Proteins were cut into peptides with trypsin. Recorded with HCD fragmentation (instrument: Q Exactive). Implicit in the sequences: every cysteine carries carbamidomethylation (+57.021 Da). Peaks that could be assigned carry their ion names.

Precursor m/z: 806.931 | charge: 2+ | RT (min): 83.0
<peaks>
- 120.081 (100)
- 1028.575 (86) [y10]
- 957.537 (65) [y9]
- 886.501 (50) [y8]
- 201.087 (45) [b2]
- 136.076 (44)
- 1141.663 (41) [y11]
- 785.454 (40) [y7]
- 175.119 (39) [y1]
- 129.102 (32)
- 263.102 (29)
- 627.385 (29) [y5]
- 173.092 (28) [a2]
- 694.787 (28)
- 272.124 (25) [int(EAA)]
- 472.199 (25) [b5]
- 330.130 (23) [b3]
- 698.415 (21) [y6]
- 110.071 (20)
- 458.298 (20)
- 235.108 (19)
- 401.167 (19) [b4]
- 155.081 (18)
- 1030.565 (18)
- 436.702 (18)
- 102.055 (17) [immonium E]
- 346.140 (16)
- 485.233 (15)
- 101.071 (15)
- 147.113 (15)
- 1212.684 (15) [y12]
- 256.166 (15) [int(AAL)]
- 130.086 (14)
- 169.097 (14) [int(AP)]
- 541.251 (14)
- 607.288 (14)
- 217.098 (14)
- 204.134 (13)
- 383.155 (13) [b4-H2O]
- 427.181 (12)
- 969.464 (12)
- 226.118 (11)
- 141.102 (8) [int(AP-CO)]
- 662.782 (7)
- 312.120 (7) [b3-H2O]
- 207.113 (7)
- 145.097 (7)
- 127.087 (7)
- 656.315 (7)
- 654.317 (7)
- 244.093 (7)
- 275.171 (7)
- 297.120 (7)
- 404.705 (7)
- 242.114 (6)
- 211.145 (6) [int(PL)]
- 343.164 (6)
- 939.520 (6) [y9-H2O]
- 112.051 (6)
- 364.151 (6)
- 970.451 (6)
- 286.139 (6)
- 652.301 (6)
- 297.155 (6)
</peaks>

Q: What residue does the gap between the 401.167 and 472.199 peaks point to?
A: For a gap of 71.032, the match is alanine (A), with residue mass 71.037.

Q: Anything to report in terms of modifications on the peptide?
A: No, nothing to report.

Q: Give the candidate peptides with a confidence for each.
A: AEEAALAATSAPLIER, confident